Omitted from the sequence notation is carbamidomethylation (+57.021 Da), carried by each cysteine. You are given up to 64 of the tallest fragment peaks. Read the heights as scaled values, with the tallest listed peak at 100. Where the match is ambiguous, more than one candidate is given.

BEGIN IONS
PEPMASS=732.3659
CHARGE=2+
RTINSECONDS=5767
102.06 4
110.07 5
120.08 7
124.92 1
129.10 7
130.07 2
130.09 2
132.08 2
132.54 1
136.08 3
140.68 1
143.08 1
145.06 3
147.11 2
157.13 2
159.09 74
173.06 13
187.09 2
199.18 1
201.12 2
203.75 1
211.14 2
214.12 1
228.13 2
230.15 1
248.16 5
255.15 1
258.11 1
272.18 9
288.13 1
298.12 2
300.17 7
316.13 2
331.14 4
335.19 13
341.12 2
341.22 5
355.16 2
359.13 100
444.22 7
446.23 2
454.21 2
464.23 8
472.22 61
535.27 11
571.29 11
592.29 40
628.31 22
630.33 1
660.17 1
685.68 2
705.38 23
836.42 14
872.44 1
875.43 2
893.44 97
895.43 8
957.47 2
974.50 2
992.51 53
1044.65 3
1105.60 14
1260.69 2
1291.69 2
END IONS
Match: (+43.01)-EWLVGMLGAESTK
ID confidence: 99%
Modified residues: carbamylation on the N-terminus
Chemical formula: C64H102N16O21S
Monoisotopic mass: 1462.7126 Da
Mass error: +3.2 ppm
Source protein: DNA topoisomerase 2-beta (TOP2B, Q02880)
Residues: 1056-1068
Order not shown by the fragments: none
Labelled peaks:
ion	m/z
y1+	147.11
y2+	248.16
y3+	335.19
y4+	464.23
y5+	535.27
y6+	592.29
y7+	705.38
y8+	836.42
y9+	893.44
y10+	992.51
y11+	1105.60
b1+	173.06
b2+	359.13
b3+	472.22
b4+	571.29
b5+	628.31
y1-H2O+	129.10
y1-NH3+	130.09
y2-H2O+	230.15
y4-H2O+	446.23
y9-H2O+	875.43
y10-H2O+	974.50
b2-H2O+	341.12
b3-H2O+	454.21
a1+	145.06
a2+	331.14
a3+	444.22
internal GAE	258.11
internal WL-CO	272.18
internal WL	300.17
immonium E	102.06
immonium W	159.09

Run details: Biological source: Homo sapiens. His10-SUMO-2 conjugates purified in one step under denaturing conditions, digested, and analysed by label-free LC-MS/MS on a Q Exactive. Sample conditions: strain: U2OS; treatment: hydroxyurea; time: 24 h; extract: His10-SUMO-2 conjugate purification (denaturing). Digestion of the proteins employed trypsin. Ion dissociation was performed by HCD.